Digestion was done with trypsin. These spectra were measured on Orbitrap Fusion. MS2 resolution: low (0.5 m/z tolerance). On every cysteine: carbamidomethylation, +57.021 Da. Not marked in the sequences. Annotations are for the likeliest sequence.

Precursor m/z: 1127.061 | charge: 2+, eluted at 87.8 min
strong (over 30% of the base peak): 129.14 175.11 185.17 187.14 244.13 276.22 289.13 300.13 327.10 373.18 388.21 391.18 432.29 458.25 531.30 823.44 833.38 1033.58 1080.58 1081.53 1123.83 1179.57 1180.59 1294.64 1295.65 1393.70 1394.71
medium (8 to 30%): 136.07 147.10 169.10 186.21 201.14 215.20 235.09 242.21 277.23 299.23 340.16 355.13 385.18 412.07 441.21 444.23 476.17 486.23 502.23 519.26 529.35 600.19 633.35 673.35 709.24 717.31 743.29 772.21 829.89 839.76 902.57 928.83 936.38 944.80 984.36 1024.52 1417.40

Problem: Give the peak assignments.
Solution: y1+ +R = 175.11, y2+ +N = 289.13, y3+ +V = 388.21, y6+ +GTY = 709.24, y7+ +N = 823.44, y8+ +L = 936.38, y10+ +GS = 1080.58, y11+ +V = 1179.57, y12+ +D = 1294.64, y13+ +V = 1393.70, b3+ +LEG = 300.13, b5+ +GE = 486.23, b6+ +F = 633.35, b4-NH3+ = 340.16, b7-H2O+ = 743.29, a2+ = 215.20, a5+ = 458.25, imm. Y = 136.07, y12+ iso1 = 1295.65

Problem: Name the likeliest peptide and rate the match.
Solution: LEGGEFQVVDVGSLNGTYVNR - 99%

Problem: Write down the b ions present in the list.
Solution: b3, b5 and b6.